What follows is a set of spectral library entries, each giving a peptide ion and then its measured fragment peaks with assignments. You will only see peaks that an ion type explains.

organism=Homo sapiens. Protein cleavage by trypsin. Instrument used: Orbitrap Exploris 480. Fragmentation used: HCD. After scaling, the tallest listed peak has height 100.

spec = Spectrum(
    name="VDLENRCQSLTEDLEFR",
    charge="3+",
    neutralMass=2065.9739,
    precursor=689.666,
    masses=[120.08, 175.12, 187.11, 215.10, 322.19, 564.31, 679.34, 805.88, 808.38, 870.41, 909.43, 926.95, 975.95, 984.46, 1045.47],
    heights=[93, 61, 45, 52, 63, 69, 67, 39, 61, 48, 100, 89, 23, 91, 42],
    label=["immonium F", "y1", "a2", "b2", "y2", "y4", "y5", "y13(2+)", "y6", "y14(2+)", "y7", "y15(2+)", "y16-17(2+)", "y16(2+)", "b9"]
)
Estimated confidence: 0.99

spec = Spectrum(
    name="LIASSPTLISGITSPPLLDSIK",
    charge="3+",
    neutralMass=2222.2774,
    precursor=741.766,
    masses=[129.10, 147.11, 181.10, 199.11, 199.18, 215.14, 227.18, 294.18, 298.21, 312.19, 347.23, 393.24, 399.22, 425.28, 441.77, 454.27, 462.26, 472.28, 512.30, 536.31, 569.33, 575.34, 623.34, 639.37, 652.36, 670.38, 765.45, 783.46, 785.48, 864.52, 882.53, 969.56, 1022.59, 1040.60, 1070.61, 1183.68, 1309.74, 1327.75],
    heights=[7, 7, 5, 4, 65, 5, 35, 6, 6, 8, 7, 5, 4, 8, 42, 6, 5, 5, 7, 13, 5, 9, 8, 5, 11, 13, 9, 14, 33, 4, 100, 36, 5, 7, 42, 5, 5, 17],
    label=["y1-18", "y1", "int. PT-18", "int. PT", "a2", "int. TL", "b2", "int. PTL-18", "b3", "int. PTL", "y3", "y7(2+)", "int. SPTL", "int. PTLI", "y8(2+)", "b5-18", "y4", "b5", "int. PTLIS", "int. PPLLD", "b6", "y5", "int. PPLLDS", "int. PLLDSI", "b7-18", "b7", "b8-18", "b8", "y7", "y8-18", "y8", "y9", "b11-18", "b11", "y10", "y11", "y13-18", "y13"]
)
Estimated confidence: 0.99

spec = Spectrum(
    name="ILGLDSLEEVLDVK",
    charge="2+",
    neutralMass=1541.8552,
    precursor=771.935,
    masses=[129.10, 130.09, 143.12, 147.11, 171.11, 199.18, 201.12, 227.18, 229.12, 246.18, 284.20, 286.14, 361.21, 399.22, 474.29, 573.36, 702.41, 813.43, 831.44, 944.52, 1031.56, 1146.58, 1316.69],
    heights=[14, 9, 13, 16, 8, 100, 9, 50, 6, 23, 54, 10, 16, 10, 21, 17, 10, 5, 26, 12, 29, 48, 67],
    label=["y1-18", "y1-17", "int. LG-28", "y1", "int. LG", "a2", "int. SL", "b2", "int. LD", "y2", "b3", "int. GLD", "y3", "int. LGLD", "y4", "y5", "y6", "y7-18", "y7", "y8", "y9", "y10", "y12"]
)
Estimated confidence: 0.99